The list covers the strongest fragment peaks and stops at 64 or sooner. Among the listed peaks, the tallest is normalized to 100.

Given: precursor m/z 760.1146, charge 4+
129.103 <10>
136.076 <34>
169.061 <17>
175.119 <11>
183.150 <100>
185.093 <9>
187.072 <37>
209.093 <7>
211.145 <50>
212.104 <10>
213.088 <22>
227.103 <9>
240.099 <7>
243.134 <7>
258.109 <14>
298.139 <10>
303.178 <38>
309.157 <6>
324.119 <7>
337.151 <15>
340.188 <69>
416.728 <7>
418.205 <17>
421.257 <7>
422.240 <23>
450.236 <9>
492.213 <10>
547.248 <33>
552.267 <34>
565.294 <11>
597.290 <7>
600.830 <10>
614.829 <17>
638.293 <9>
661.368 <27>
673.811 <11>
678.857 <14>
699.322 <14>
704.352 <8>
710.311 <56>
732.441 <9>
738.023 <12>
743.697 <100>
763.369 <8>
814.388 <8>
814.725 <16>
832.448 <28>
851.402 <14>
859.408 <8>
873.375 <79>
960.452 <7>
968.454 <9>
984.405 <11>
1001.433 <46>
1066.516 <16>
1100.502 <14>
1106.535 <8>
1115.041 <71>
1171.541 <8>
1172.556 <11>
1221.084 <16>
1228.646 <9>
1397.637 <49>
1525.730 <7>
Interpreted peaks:
ion	m/z
imm Y	136.076
b(2)-18	169.061
y(1)	175.119
internal-PI-28	183.150
internal-PD-28	185.093
b(2)	187.072
internal-EP-18	209.093
internal-PI	211.145
internal-PD	213.088
internal-EP	227.103
b(3)-18	240.099
internal-IE	243.134
b(3)	258.109
internal-PEA	298.139
y(3)	303.178
b(4)-18	337.151
internal-PIE	340.188
y(4)	418.205
b(5)-18	450.236
y(8)-18^2+	492.213
y(5)	547.248
internal-PIEPD	552.267
b(6)	597.290
y(12)^2+	699.322
internal-PPVSHW	704.352
y(6)	710.311
y(19)^3+	743.697
y(13)^2+	763.369
y(21)^3+	814.388
y(21)^3+ isotope	814.725
y(7)	873.375
y(16)^2+	968.454
y(8)-17	984.405
y(8)	1001.433
y(18)^2+	1066.516
y(9)	1100.502
y(19)-17^2+	1106.535
y(19)^2+	1115.041
y(10)	1171.541
y(20)^2+	1172.556
y(21)^2+	1221.084
y(12)	1397.637
y(13)	1525.730
Likeliest peptide: EGAPIEPDPPVSHWKPEAVQYYEDGAR, probability 99%
Theoretical neutral mass: 3036.4254 Da
Mass error: +1.3 ppm
Intensity explained: 81%
Bond coverage: 18 of 26
Taxon: Homo sapiens
Precursor neutral mass: 3036.429 Da
Order not fixed by the main ion series: E1-G2, P4-E6, P10-V11, S12-W14, P16-E17, G25-A26

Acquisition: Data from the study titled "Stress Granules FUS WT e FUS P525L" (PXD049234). The biological source of the sample is Homo sapiens. The protein sample was treated with trypsin for digestion. Precursors were fragmented using HCD; instrument: Orbitrap Exploris 480.